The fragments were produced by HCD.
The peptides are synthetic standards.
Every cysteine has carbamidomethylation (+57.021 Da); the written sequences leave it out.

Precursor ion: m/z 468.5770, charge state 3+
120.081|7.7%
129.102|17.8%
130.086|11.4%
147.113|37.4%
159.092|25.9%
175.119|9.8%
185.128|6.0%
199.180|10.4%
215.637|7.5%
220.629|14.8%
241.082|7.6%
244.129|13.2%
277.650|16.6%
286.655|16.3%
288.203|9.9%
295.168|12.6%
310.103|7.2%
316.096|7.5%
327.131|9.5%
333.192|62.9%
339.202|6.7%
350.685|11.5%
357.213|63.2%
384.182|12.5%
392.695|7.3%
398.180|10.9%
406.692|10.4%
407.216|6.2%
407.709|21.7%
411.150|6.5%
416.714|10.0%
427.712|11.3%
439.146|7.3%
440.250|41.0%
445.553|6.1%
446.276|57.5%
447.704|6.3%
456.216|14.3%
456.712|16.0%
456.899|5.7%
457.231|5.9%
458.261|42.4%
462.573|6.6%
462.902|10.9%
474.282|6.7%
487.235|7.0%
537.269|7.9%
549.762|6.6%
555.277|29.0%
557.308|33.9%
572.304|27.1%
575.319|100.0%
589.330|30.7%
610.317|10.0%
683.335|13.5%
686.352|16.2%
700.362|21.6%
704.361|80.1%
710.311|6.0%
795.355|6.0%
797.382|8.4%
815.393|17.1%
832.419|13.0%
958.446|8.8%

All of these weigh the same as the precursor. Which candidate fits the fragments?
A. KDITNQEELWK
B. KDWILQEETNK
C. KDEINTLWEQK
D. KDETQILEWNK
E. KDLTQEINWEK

Option A, KDITNQEELWK. b and y ions with a match: 15 for A, 2 for B, 2 for C, 2 for D and 4 for E.

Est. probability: 0.99
Identified fragments: 129.102 y1-H2O+; 130.086 y1-NH3+; 147.113 y1+; 159.092 immonium W; 220.629 b4-H2O++; 244.129 b2+; 277.650 b5-H2O++; 286.655 b5++; 333.192 y2+; 339.202 b3-H2O+; 350.685 b6++; 357.213 b3+; 406.692 b7-NH3++; 407.709 y6-H2O++; 416.714 y6++; 440.250 b4-H2O+; 446.276 y3+; 458.261 b4+; 462.573 precursor-H2O+++; 462.902 precursor-NH3+++; 555.277 b5-NH3+; 557.308 y4-H2O+; 572.304 b5+; 575.319 y4+; 683.335 b6-NH3+; 686.352 y5-H2O+; 700.362 b6+; 704.361 y5+; 815.393 y6-NH3+; 832.419 y6+; 958.446 b8+